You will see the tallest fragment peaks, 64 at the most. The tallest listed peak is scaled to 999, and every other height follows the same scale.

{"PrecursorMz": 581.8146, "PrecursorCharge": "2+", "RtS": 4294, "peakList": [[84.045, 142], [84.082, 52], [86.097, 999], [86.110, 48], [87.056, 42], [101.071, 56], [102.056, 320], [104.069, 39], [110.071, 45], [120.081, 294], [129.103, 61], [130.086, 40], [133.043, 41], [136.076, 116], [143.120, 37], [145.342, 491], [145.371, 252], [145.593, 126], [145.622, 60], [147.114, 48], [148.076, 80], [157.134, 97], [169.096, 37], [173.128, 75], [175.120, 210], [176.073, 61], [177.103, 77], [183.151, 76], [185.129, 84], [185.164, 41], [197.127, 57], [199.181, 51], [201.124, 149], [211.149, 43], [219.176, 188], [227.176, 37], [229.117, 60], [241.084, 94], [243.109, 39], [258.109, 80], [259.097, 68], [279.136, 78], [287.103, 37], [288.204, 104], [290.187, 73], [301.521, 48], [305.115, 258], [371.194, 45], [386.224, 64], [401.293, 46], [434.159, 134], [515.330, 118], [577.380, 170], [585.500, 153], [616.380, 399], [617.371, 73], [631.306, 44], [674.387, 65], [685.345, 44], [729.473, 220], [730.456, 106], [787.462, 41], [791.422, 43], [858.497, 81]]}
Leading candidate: (+27.99)-FEELTNLIR
How sure: good
Elemental formula: C52H83N13O17
Intensity explained: 49%
Measured neutral mass: 1161.615 Da
Residues the ladder does not order: none
Fragment ions: [(84.05, "immonium E-H2O"), (86.10, "immonium L/I"), (87.06, "immonium N"), (102.06, "immonium E"), (120.08, "immonium F"), (148.08, "a1"), (175.12, "y1"), (176.07, "b1"), (199.18, "internal LI-CO"), (227.18, "internal LI"), (287.10, "b2-H2O"), (288.20, "y2"), (305.12, "b2"), (401.29, "y3"), (434.16, "b3"), (515.33, "y4"), (616.38, "y5"), (729.47, "y6"), (858.50, "y7")]

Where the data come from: The biological material was derived from Homo sapiens. Recorded for this sample: material: kidney biopsy, formalin-fixed paraffin-embedded; clinical group: focal segmental glomerulosclerosis (children). Proteolytic enzyme: trypsin. The measurements used Q Exactive HF as the mass spectrometer and HCD for fragmentation.